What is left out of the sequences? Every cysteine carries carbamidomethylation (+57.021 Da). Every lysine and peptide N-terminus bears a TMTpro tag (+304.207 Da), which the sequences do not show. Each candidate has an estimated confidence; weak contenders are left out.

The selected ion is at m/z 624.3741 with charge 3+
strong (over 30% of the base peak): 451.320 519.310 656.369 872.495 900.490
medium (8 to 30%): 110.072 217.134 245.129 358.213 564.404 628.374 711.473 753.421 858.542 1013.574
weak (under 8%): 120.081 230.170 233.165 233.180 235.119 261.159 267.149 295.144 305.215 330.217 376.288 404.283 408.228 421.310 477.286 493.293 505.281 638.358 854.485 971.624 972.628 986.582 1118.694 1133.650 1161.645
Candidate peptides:
#1 VDHPFLFFIK, 0.99
Modified residues: only the fixed ones | Chemical formula: C81[13C]14H141N15[15N]4O19 | Taxon: Python bivittatus | Order taken from the database: none
Peaks accounted for:
* 110.072 = immonium H
* 120.081 = immonium F
* 217.134 = internal PF-CO
* 233.165 = internal FL-CO
* 235.119 = internal HP
* 245.129 = internal PF
* 261.159 = internal FL
* 267.149 = internal FF-CO
* 295.144 = internal FF
* 305.215 = intact tag
* 358.213 = internal PFL
* 376.288 = a1
* 404.283 = b1
* 408.228 = internal FLF
* 451.320 = y1
* 505.281 = internal PFLF
* 519.310 = b2
* 564.404 = y2
* 628.374 = a3
* 638.358 = b3-H2O
* 656.369 = b3
* 711.473 = y3
* 753.421 = b4
* 858.542 = y4
* 872.495 = a5
* 900.490 = b5
* 971.624 = y5
* 1013.574 = b6
* 1118.694 = y6

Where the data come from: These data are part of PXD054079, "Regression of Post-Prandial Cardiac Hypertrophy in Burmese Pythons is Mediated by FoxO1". The specimen is from Python bivittatus. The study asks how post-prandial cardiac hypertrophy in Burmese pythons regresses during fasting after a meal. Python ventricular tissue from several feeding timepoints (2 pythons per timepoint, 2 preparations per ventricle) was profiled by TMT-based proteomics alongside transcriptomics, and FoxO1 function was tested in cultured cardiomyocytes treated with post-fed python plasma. Sample conditions: material: heart ventricle tissue; mixed: pooled feeding timepoints (TMT multiplex). Digestion of the proteins employed trypsin. The measurements were made on Q Exactive HF-X. Fragment m/z values are singly charged equivalents where a charge could be assigned, and as recorded otherwise.